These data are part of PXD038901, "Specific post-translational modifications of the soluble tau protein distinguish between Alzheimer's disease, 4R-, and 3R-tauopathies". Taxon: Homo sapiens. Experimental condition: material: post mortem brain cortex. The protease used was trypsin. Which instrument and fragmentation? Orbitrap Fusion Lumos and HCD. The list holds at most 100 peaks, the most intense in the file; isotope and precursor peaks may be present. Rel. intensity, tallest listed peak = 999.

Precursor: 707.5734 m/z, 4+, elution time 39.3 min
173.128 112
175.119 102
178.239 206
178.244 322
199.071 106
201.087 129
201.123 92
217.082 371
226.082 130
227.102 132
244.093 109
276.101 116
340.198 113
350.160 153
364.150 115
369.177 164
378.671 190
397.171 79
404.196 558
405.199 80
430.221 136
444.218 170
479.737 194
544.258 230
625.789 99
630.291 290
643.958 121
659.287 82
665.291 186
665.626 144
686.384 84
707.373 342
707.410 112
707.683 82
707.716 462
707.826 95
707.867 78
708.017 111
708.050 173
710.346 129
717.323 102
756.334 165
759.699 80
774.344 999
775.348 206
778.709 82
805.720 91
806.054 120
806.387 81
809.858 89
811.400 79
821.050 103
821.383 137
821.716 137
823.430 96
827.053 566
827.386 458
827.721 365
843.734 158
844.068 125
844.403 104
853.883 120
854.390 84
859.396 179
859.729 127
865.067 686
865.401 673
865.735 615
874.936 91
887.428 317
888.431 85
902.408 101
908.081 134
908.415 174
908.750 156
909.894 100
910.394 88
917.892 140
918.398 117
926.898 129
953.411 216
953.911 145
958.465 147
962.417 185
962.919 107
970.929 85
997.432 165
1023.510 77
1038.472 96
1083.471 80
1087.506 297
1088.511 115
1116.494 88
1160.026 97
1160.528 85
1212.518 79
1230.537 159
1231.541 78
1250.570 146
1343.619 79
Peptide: KM(ox)GAPESGLAEYLFDKHTLGDSDNES - secure
Modifications: oxidation on M2
Calculated monoisotopic mass: 2826.2654 Da
Precursor error: -0.3 ppm
Share of listed intensity explained: 60%
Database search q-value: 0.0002
Organism: Homo sapiens
Stretches of unproven order: K1-A4, P5-E6, L13-F14, D15-D21, S22-D23
Assignments: b8 = 774.344, b24 3+ = 865.067, b24 3+ M+1 = 865.401, b24 3+ M+2 = 865.735, b23 3+ = 827.053, b4 = 404.196, b23 3+ M+1 = 827.386, y2-H2O = 217.082, b23 3+ M+2 = 827.721, b9 = 887.428, b11 = 1087.506, b6 = 630.291, b11 2+ = 544.258, b8 M+1 = 775.348, b10 2+ = 479.737, b8-H2O 2+ = 378.671, y17-NH3 2+ = 962.417, b25 3+ M+1 = 908.415, b9 2+ = 444.218, b8-H2O = 756.334, b25 3+ M+2 = 908.750, b7-H2O 2+ = 350.160, b10 = 958.465, b12 = 1250.570, b25 3+ = 908.081, int PE = 227.102, int NE-H2O = 226.082, y16-NH3 2+ = 926.898, b8-CH4SO = 710.346, int AE = 201.087, int M(ox)GA = 276.101, b11 M+1 = 1088.511, int AEY = 364.150, b4-CH4SO = 340.198, int NE = 244.093, y17-NH3 2+ M+1 = 962.919, b7 = 717.323, b12 2+ = 625.789, b9-CH4SO = 823.430, b9 M+1 = 888.431, y17 2+ = 970.929, y12 2+ = 659.287, b4 M+1 = 405.199, b21 3+ = 759.699, b11-CH4SO = 1023.510